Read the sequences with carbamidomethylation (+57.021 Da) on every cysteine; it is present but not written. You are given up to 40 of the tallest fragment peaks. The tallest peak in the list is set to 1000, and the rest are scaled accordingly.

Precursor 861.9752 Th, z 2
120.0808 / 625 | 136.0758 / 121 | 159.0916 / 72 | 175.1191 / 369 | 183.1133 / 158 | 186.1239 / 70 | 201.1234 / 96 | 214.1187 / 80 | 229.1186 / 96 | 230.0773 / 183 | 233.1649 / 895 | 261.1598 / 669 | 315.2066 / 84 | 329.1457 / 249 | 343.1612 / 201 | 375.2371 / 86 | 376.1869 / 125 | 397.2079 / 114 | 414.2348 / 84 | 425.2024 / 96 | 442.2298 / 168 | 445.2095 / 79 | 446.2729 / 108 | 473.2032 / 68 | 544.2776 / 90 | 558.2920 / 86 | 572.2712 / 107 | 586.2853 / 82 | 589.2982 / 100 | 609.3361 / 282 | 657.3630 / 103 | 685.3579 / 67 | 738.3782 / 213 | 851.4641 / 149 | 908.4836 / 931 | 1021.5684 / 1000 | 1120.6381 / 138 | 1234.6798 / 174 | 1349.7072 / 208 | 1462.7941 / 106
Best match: IFIDNVLGLEYATVR (0.99)
Formula: C80H127N19O23
Monoisotopic mass: 1721.9352 Da
Intensity explained: 88%
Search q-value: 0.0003
Order taken from the database: I1-F2, T13-V14
Fragment matches: 175.1191 y1; 375.2371 y3; 446.2729 y4; 609.3361 y5; 738.3782 y6; 851.4641 y7; 908.4836 y8; 1021.5684 y9; 1120.6381 y10; 1234.6798 y11; 1349.7072 y12; 1462.7941 y13; 261.1598 b2; 586.2853 b5-NH3; 685.3579 b6-NH3; 233.1649 a2; 183.1133 internal TV-H2O; 186.1239 internal NV-CO; 201.1234 internal TV; 214.1187 internal NV; 229.1186 internal ID; 230.0773 internal DN; 329.1457 internal DNV; 343.1612 internal IDN; 376.1869 internal FID; 442.2298 internal IDNV; 120.0808 F immonium; 136.0758 Y immonium

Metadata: Protein digestion was performed with trypsin. Spectra were acquired by HCD fragmentation; the instrument was Q Exactive.